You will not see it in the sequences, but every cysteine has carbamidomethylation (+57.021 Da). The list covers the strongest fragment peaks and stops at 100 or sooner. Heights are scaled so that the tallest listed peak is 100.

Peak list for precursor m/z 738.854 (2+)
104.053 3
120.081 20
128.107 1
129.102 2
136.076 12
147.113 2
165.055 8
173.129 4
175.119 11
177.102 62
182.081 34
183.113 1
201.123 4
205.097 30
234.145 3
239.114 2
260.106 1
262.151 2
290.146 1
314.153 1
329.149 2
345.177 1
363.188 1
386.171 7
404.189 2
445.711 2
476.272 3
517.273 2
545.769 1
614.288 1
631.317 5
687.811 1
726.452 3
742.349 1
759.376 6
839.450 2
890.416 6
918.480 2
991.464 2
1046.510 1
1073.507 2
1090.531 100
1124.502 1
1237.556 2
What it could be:
  [Acetyl]-SEKVTMQNLNDR, fairly high
Molecular formula: C59H101N19O23S | Cleavages seen: 9 of 11 | Measured neutral mass: 1475.693 Da
Peak labels:
ion	m/z
y1	175.119
y2	290.146
y3	404.189
y4	517.273
y5	631.317
y6	759.376
y7	890.416
y7²⁺	445.711
y8	991.464
y9	1090.531
y9²⁺	545.769
y5-NH3	614.288
y6-NH3	742.349
y9-NH3	1073.507
int VT-CO	173.129
int VT-H2O	183.113
int VT	201.123
int MQ	260.106
Imm-M	104.053

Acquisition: Source organism: Homo sapiens. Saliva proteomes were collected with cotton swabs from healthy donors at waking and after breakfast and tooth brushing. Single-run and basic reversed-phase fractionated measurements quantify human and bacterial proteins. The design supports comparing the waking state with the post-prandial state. The sample: material: saliva; clinical group: healthy; fraction: 6. Fragmentation was carried out by HCD.